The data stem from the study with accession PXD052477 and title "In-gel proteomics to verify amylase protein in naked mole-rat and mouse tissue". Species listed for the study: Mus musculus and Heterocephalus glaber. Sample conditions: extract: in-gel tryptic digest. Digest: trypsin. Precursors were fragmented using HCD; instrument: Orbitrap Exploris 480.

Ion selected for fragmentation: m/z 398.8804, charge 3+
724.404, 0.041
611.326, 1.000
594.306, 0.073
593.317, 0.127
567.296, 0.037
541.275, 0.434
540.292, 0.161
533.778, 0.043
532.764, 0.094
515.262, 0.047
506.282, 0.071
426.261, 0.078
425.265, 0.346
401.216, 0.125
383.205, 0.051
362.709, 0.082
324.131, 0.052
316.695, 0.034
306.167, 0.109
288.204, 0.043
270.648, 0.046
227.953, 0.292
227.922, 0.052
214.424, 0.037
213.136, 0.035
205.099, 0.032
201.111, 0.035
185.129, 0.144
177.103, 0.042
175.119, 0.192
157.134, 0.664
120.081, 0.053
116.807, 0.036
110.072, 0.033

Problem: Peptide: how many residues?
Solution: 11 residues.

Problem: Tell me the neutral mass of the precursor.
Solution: Applying (m/z − 1.00728) × 3 yields 1193.619 Da.

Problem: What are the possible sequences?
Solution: KDVPSGADHLR
Confidence: 90%
Competing matches: LPREPSNPER 5%
The evidence is split between these peptides.

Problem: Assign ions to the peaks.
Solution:
110.07 → immonium H
175.12 → y1
213.14 → y3²⁺
270.65 → y4²⁺
288.20 → y2
306.17 → y5²⁺
324.13 → ADH internal
425.27 → y3
533.78 → y10²⁺
540.29 → y4
593.32 → y5-H2O
594.31 → y5-NH3
611.33 → y5